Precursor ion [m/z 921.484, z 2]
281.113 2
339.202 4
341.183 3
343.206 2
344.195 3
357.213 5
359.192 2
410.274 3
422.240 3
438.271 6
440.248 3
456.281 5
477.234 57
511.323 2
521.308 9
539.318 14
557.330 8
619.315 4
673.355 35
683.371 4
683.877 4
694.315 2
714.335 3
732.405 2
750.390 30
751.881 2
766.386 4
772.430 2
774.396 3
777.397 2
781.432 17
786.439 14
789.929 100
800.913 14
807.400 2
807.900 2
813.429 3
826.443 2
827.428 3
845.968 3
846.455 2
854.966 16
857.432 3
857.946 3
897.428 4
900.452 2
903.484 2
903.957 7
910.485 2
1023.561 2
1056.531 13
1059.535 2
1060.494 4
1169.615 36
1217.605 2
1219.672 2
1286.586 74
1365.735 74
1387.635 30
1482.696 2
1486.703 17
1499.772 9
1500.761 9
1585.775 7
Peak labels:
y2	281.113
y4	477.234
y6	673.355
y7	786.439
y12	1217.605
y15	1499.772
y15^2	750.390
y16^2	800.913
b5	440.248
b10	826.443
b12	1056.531
b13	1169.615
b15	1365.735
b15^2	683.371
b17^2	781.432
b18^2	854.966
b5-18	422.240
b17-18^2	772.430
b18-18^2	845.968
b18-17^2	846.455
internal PVF	344.195
b15^2 isotope	683.877
Assignment: AGITPGKGGSTELPVPVFD, 0.99
Chemical formula: C83H132N20O27
Share of listed intensity explained: 49%
Bonds covered: 10 of 18
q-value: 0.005
Cleavage: one end was not made by the enzyme
Order taken from the database: A1-I3, G6-K7, G8-S10, T11-E12, P14-V15, P16-V17

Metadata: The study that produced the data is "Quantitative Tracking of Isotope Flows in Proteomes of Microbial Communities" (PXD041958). Recorded for this sample: organism: acid mine drainage microbial community; material: biofilm; time: time point 0; setting: laboratory bioreactor, 40 °C, aerobic. Digestion: trypsin. Spectra were acquired by CID fragmentation; the instrument was LTQ Orbitrap Velos.